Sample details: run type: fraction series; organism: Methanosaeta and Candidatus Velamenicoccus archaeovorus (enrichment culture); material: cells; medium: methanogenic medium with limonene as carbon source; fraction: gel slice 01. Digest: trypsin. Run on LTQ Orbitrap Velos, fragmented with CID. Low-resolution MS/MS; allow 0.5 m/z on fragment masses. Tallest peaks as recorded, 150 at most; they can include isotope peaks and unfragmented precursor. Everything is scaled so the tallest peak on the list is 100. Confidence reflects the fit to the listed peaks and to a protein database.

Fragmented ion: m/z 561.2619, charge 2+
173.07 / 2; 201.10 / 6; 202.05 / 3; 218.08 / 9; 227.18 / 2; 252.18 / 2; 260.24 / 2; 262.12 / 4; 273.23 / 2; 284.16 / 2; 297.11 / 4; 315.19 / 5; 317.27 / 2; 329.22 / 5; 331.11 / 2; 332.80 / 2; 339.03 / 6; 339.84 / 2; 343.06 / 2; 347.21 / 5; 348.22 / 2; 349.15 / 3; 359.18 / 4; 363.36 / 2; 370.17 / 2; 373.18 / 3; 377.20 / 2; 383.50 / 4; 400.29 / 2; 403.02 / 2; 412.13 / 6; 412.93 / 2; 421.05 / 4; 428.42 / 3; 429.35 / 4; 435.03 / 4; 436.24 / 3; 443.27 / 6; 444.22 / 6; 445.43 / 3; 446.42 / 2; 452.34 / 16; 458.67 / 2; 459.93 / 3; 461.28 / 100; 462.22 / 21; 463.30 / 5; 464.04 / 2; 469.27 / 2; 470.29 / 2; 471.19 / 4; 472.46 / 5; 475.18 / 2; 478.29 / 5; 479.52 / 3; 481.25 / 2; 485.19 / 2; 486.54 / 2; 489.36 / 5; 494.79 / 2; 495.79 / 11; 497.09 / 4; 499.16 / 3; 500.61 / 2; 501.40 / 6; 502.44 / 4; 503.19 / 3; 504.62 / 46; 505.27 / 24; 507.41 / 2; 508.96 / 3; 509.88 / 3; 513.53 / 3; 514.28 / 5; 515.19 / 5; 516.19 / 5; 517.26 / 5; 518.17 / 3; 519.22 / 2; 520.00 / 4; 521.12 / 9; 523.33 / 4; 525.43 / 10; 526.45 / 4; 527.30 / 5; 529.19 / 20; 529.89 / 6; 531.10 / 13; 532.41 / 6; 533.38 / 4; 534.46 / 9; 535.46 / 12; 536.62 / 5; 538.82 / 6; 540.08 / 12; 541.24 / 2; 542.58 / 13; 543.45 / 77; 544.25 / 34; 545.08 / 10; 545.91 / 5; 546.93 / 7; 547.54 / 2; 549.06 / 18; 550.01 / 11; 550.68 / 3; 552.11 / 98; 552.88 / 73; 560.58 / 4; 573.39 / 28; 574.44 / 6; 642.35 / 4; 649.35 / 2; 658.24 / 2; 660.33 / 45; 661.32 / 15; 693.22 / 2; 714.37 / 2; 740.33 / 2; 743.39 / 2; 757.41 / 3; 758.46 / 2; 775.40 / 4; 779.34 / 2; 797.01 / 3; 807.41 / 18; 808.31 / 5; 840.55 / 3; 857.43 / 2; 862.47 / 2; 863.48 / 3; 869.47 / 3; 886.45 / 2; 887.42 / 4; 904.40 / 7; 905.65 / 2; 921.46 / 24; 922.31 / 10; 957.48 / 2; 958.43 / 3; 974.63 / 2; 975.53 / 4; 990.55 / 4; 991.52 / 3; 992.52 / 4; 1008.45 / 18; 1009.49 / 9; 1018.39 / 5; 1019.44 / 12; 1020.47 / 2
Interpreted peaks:
y_2: 218.08
b_3-18: 297.11
b_3: 315.19
y_3-18: 329.22
y_3: 347.21
b_4-18: 444.22
y_8-18(2+): 452.34
y_8(2+): 461.28
b_4: 462.22
b_4 M+1: 463.30
y_9-18(2+): 495.79
y_9(2+): 504.62
precursor-18(2+): 552.11
y_5: 573.39
y_5 M+1: 574.44
y_6-18: 642.35
y_6: 660.33
y_6 M+1: 661.32
b_7-18: 757.41
b_7-18 M+1: 758.46
b_7: 775.40
y_7: 807.41
y_7 M+1: 808.31
b_8-18: 886.45
y_8: 921.46
y_8 M+1: 922.31
b_9-18: 957.48
b_9-17: 958.43
b_9: 975.53
y_9: 1008.45
y_9 M+1: 1009.49
Candidate: ISNM(ox)SPEEAK
Chance of being right: 0.99
PTMs: oxidation on M4; Theoretical neutral mass: 1120.5070 Da; Mass error: +2.0 ppm; Share of listed intensity explained: 44%; Backbone bonds with an ion: 8 of 9; Order not shown by the fragments: P6-E7